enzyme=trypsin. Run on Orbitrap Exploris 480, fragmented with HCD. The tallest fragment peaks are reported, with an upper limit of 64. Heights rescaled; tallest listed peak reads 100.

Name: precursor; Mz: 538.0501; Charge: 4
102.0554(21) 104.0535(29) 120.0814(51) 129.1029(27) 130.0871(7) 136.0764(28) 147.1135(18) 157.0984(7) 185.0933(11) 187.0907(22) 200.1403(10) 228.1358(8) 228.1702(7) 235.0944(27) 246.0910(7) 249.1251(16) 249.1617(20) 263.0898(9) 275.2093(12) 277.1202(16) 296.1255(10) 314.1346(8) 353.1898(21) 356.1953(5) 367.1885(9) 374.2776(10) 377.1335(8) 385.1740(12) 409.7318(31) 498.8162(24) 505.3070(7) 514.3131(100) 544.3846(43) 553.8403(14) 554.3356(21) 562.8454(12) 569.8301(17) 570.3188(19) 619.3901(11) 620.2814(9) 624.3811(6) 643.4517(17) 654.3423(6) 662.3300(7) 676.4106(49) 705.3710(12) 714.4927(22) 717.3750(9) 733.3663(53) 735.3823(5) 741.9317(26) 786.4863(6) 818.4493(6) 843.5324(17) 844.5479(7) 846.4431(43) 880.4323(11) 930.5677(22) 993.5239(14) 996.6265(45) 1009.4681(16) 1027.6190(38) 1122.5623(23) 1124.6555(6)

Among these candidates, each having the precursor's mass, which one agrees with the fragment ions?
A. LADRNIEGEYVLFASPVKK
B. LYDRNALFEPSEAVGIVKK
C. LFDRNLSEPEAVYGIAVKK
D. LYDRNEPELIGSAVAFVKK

B

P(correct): 99%
Assignments:
  102.0554 E immonium
  120.0814 F immonium
  129.1029 y1-H2O
  130.0871 y1-NH3
  136.0764 Y immonium
  147.1135 y1
  157.0984 internal-VG
  185.0933 internal-PS
  228.1358 internal-AVG
  228.1702 internal-VK
  249.1251 internal-FE-CO
  249.1617 a2
  275.2093 y2
  277.1202 internal-FE
  296.1255 internal-EPS-H2O
  314.1346 internal-EPS
  367.1885 b6++
  374.2776 y3
  385.1740 internal-PSEA
  505.3070 y10-H2O++
  514.3131 y10++
  544.3846 y5
  569.8301 y11-H2O++
  570.3188 y11-NH3++
  643.4517 y6
  662.3300 b5
  705.3710 a6
  714.4927 y7
  733.3663 b6
  843.5324 y8
  846.4431 b7
  930.5677 y9
  993.5239 b8
  1027.6190 y10
  1122.5623 b9